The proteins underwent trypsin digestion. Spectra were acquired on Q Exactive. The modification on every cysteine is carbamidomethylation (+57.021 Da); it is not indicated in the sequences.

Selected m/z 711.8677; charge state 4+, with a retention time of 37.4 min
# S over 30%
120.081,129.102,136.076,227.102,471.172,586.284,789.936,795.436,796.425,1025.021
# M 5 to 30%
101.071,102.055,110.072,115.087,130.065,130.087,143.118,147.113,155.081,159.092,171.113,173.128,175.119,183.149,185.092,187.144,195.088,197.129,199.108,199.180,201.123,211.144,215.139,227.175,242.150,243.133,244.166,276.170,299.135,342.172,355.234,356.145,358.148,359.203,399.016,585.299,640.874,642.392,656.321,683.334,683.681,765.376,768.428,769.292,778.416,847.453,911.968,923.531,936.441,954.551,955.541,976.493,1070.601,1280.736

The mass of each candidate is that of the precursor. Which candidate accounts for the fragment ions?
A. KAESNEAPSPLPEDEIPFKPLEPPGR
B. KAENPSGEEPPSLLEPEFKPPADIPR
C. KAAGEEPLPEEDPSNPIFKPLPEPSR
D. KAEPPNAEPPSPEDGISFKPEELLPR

Candidate C.

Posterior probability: 99%
Ions assigned: 102.055 Imm-E, 120.081 Imm-F, 175.119 y(1)+, 183.149 internal-PL-CO, 185.092 internal-PS, 199.108 internal-EP-CO, 211.144 internal-PL, 227.102 internal-EP, 276.170 internal-FK, 299.135 internal-PSN, 342.172 b(7)++, 356.145 internal-EEP, 359.203 y(3)+, 471.172 internal-PEED, 585.299 y(5)+, 586.284 b(6)+, 640.874 y(11)++, 683.334 b(7)+, 683.681 y(18)+++, 768.428 a(8)+, 778.416 b(8)-H2O+, 789.936 y(14)++, 795.436 y(7)+, 796.425 b(8)+, 847.453 y(15)++, 911.968 y(16)++, 923.531 y(8)+, 976.493 y(17)++, 1025.021 y(18)++, 1070.601 y(9)+, 1280.736 y(11)+